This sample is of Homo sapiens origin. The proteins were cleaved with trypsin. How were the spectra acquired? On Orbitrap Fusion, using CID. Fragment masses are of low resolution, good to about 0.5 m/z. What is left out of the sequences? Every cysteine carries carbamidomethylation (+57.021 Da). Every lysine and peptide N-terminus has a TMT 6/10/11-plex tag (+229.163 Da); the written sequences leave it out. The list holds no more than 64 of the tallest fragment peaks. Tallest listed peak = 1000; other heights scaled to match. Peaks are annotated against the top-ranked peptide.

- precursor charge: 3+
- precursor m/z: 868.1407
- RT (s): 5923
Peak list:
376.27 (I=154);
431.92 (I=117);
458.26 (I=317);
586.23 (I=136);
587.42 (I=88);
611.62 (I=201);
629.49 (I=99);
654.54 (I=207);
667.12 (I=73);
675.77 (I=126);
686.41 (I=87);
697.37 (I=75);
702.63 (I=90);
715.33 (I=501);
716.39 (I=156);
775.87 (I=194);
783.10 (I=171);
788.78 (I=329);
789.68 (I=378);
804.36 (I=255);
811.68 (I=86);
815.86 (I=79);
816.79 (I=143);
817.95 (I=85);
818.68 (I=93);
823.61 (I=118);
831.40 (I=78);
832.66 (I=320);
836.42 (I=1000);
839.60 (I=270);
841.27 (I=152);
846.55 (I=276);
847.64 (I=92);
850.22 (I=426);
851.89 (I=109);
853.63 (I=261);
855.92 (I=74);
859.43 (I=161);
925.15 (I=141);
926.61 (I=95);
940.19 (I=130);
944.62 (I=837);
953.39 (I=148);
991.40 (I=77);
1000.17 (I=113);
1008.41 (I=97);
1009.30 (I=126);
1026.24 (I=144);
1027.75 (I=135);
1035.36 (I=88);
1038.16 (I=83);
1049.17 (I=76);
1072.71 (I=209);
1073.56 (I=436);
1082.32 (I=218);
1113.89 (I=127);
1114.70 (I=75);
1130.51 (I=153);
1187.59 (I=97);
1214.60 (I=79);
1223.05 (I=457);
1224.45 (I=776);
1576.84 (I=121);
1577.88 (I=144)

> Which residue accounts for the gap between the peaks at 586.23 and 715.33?
Gap 129.10: glutamate (E), residue mass 129.04.

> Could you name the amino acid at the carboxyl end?
Lysine (K).

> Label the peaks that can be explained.
ion	m/z
y12^2	944.62
b5	715.33
y15^2	1073.56
y9^2	788.78
b2	458.26
y10^2	839.60
y6^2	611.62
b5 M+1	716.39
y1	376.27
y16^2	1130.51
y9 M+1	1577.88
b4	586.23
b16^2	1113.89
y13^2	1009.30
y7^2	675.77
y9	1576.84
y3^2	431.92
y13-H2O^2	1000.17
y4	991.40
b5-H2O	697.37

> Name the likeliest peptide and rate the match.
IDGAEPLTPEETEEKEK, 99%